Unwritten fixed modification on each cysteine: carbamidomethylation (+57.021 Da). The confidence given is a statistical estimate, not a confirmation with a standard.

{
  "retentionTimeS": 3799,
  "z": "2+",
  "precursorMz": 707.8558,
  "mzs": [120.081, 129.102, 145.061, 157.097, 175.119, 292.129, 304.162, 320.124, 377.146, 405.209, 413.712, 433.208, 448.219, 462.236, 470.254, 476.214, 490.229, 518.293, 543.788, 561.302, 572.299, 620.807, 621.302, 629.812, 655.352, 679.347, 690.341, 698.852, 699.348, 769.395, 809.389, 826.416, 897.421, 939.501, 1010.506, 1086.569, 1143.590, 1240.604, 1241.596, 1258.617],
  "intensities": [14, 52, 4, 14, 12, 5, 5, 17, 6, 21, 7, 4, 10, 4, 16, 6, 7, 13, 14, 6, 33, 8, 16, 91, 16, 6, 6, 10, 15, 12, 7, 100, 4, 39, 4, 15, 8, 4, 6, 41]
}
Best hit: YHM[+15.9949]RIHKEER 0.35; or LQEVQGRAGDGER 0.15; or something else 0.50
Precursor neutral mass: 1413.697 Da
Fragment ions for the first candidate: y_1 175.12, y_2 304.16, y_3 433.21, y_4 561.30, b_9^2 620.81, p-H2O^2 698.85, p-NH3^2 699.35, b_9 1240.60

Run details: Origin (species): Homo sapiens. Peptides were produced with trypsin as the protease. Instrument: Q Exactive Plus; fragmentation: HCD.